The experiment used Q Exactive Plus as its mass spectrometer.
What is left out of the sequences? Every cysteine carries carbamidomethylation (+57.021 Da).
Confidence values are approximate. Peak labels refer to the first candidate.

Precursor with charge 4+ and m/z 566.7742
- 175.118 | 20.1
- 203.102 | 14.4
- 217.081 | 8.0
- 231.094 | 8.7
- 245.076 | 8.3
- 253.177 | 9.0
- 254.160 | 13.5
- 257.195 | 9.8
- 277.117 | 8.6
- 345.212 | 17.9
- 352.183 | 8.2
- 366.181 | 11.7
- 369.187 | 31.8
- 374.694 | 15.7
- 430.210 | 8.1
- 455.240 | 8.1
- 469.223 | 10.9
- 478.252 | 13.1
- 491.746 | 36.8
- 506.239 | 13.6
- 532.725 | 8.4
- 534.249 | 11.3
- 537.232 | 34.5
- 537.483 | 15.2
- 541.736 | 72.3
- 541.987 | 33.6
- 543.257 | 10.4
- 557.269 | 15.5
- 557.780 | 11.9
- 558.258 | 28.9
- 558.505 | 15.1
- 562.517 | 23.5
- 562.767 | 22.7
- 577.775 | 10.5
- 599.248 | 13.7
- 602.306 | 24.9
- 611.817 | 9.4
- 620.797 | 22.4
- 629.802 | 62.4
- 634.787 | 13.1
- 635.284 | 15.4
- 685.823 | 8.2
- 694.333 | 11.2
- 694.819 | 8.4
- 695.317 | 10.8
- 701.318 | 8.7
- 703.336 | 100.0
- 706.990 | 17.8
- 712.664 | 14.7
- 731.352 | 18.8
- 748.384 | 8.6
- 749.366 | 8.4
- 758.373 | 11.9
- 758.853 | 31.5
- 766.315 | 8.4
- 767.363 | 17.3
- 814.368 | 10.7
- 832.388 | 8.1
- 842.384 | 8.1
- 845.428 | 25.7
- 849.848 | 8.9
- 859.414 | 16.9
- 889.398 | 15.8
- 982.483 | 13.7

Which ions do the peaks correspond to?
203.102 is int TE-CO, 217.081 is int ED-CO, 231.094 is int TE, 245.076 is int ED, 254.160 is int RP, 257.195 is b2, 277.117 is int FE, 345.212 is y3, 366.181 is b6(2+), 430.210 is b7(2+), 469.223 is y11(3+), 478.252 is int HSRP, 491.746 is y8(2+), 562.517 is precursor-NH3(4+), 562.767 is precursor-NH3(4+) M+1, 602.306 is b5, 620.797 is y10-H2O(2+), 629.802 is y10(2+), 694.333 is y11-H2O(2+), 694.819 is y11-NH3(2+), 695.317 is y11-NH3(2+) M+1, 701.318 is b11-H2O(2+), 703.336 is y11(2+), 712.664 is y17(3+), 731.352 is b6, 758.853 is y12-NH3(2+), 767.363 is y12(2+), 842.384 is b7-NH3, 845.428 is y7, 859.414 is b7, 889.398 is y14(2+), 982.483 is y8

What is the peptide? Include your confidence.
KKTEDEQFEFHSRPCPTK
Certainty: very high

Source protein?
Targeting protein for Xklp2 (Tpx2, A2APB8), residues 448 to 465.

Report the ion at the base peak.
m/z 703.336 corresponds to y11(2+), i.e. the last 11 residues (FEFHSRPCPTK), charge 2+.